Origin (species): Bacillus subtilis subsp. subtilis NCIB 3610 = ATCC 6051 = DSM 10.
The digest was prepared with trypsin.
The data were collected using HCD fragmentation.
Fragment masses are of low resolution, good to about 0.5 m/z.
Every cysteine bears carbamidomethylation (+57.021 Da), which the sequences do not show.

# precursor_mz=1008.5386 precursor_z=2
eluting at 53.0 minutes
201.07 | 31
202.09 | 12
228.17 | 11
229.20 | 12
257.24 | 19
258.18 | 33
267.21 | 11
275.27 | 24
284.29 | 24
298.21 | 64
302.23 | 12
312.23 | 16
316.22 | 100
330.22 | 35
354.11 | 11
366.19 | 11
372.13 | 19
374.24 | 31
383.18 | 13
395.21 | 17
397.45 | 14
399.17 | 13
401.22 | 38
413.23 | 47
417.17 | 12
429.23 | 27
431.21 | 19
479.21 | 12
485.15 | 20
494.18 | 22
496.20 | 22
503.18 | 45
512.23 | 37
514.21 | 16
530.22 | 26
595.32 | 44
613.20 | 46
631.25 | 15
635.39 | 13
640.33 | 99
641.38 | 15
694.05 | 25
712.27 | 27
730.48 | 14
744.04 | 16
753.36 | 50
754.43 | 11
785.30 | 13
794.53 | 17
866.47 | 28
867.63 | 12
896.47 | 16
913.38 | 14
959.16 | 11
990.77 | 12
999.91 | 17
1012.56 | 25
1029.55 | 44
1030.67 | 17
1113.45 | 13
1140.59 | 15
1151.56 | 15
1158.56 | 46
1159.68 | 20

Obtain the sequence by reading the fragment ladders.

Precursor record: m/z 1008.5386 | charge 2+ | neutral mass 2015.063 Da.

Starting from water plus a proton (19.018), the y series reads from the C-terminus:
y2 275.27: +256.25 = tentatively K/Q + K/Q
y3 374.24: +98.97 = V
y4 503.18: +128.94 = E
y5 640.33: +137.15 = H
y6 753.36: +113.03 = L/I
y7 866.47: +113.11 = L/I
y8 1029.55: +163.08 = Y
y9 1158.56: +129.01 = E
Spacing between the final y ion and MH+: 857.51 = a stretch of undetermined residues

b ladder, starting at 1.007 for a proton, read from the N-terminus:
b2 201.07: +200.06 = a gap consistent with A + E, or L/I + S, or T + V
b3 316.22: +115.15 = D
b4 429.23: +113.01 = L/I
b5 530.22: +100.99 = T
b6 631.25: +101.03 = T
b7 730.48: +99.23 = V

Between the cleavages of b 730.48 and y 1158.56, by the precursor mass: 128.04 = K/Q

Putting the steps together: <200.06>DLTTV(K/Q)EYLLHEV<256.25>. This is not a full sequence. L = Leu or Ile.

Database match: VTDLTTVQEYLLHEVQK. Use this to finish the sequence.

200.06 = VT (calculated 200.116)
256.25 = QK (calculated 256.154)
Its calculated mass is 2015.058 Da, and the precursor gives 2015.063.

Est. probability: 0.99
Fragment matches: y2 (275.27), y3 (374.24), y4 (503.18), y5 (640.33), y6 (753.36), y7 (866.47), y8 (1029.55), y9 (1158.56), y12^2+ (744.04), y13^2+ (794.53), y16^2+ (959.16), b2 (201.07), b3 (316.22), b4 (429.23), b5 (530.22), b6 (631.25), b7 (730.48), y8-NH3 (1012.56), y9-H2O (1140.59), b5-H2O (512.23), b6-H2O (613.20), b7-H2O (712.27), a4 (401.22), y5 13C (641.38), y6 13C (754.43), y7 13C (867.63), y8 13C (1030.67), y9 13C (1159.68)